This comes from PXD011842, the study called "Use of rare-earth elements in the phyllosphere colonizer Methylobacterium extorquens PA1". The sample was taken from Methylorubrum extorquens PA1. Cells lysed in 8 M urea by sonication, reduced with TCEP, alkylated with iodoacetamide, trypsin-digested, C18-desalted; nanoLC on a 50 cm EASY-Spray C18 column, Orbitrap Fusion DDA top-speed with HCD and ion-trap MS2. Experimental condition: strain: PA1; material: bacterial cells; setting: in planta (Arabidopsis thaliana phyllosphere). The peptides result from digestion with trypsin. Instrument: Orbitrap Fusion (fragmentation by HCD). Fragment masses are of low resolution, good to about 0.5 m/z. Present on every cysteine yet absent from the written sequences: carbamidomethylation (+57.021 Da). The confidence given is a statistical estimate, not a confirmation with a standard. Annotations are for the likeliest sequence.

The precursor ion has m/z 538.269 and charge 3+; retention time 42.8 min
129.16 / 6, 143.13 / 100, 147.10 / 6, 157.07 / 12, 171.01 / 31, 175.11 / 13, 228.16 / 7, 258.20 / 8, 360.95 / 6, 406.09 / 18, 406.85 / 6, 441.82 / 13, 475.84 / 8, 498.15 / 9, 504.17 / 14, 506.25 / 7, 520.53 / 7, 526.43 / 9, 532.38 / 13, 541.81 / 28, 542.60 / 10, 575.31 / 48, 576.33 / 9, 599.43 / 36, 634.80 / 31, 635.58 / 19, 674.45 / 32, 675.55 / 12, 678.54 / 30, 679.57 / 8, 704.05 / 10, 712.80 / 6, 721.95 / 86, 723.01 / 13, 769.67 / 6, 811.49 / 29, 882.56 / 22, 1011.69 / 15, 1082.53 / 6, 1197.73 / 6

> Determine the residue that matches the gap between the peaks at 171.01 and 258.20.
Delta = 87.19; match: serine (S) (residue mass 87.03).

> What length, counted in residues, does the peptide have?
16 amino acid residues.

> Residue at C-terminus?
R = arginine.

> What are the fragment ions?
m/z 143.13: a2
m/z 157.07: y1-H2O
m/z 171.01: b2
m/z 175.11: y1
m/z 258.20: b3
m/z 441.82: y8²⁺
m/z 504.17: y4
m/z 506.25: y9²⁺
m/z 532.38: precursor-H2O³⁺
m/z 541.81: y10²⁺
m/z 575.31: y5
m/z 576.33: y5 M+1
m/z 599.43: y11²⁺
m/z 634.80: y12²⁺
m/z 674.45: y6
m/z 675.55: y6 M+1
m/z 678.54: y13²⁺
m/z 712.80: y14-H2O²⁺
m/z 721.95: y14²⁺
m/z 769.67: y15-H2O²⁺
m/z 811.49: y7
m/z 882.56: y8
m/z 1011.69: y9
m/z 1082.53: y10
m/z 1197.73: y11

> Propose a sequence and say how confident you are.
GLSSADAEAHVASLER, 99%